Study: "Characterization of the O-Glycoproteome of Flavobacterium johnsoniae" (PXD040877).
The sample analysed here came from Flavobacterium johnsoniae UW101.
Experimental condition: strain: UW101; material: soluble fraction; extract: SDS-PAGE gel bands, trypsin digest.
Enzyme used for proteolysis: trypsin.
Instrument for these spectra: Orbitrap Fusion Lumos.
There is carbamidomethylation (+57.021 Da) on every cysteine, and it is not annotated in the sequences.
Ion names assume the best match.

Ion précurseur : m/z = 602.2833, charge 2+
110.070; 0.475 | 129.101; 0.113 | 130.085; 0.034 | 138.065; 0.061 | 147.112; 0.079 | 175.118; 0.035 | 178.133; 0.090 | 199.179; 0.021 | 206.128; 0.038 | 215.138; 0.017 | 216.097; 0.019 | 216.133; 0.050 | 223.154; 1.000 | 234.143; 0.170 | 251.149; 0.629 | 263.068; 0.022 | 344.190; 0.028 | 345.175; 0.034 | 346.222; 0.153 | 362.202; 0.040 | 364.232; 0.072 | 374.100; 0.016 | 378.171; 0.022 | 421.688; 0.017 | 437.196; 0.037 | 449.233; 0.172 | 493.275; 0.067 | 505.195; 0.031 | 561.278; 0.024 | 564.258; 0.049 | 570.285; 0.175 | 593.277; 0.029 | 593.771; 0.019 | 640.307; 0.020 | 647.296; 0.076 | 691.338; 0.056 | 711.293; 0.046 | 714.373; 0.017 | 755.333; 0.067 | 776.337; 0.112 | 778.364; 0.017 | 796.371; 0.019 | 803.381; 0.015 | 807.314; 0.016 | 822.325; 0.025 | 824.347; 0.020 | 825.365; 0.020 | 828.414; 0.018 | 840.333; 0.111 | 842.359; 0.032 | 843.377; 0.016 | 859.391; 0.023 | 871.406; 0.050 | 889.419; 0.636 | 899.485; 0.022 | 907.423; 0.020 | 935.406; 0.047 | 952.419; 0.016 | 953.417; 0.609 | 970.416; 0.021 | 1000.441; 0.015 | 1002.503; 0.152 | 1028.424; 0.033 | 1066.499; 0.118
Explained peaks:
y1 147.112
y2 234.143
y3 362.202
y4 449.233
y5 564.258
y6 711.293
y7 840.333
y8 953.417
y9 1066.499
b2 251.149
b3 364.232
b4 493.275
b5 640.307
b6 755.333
b6++ 378.171
b7 842.359
b7++ 421.688
b8 970.416
y1-H2O 129.101
y1-NH3 130.085
y2-H2O 216.133
y3-H2O 344.190
y3-NH3 345.175
y6-CH4SO 647.296
y7-CH4SO 776.337
y7-H2O 822.325
y8-CH4SO 889.419
y8-H2O 935.406
y9-CH4SO 1002.503
b3-H2O 346.222
b6-CH4SO 691.338
b7-CH4SO 778.364
b7-H2O 824.347
b8-H2O 952.419
a2 223.154
parent-CH4SO++ 570.285
parent-H2O++ 593.277
parent-NH3++ 593.771
SQ internal 216.097
M(ox)D internal 263.068
LEM(ox)D internal 505.195
Imm-H 110.070
Candidate: HILEM(ox)DSQSK (confident)
Modified residues: oxidation on M5 | Chemical formula: C49H82N14O19S | Precursor error: -6.7 ppm | Matched intensity: 90% | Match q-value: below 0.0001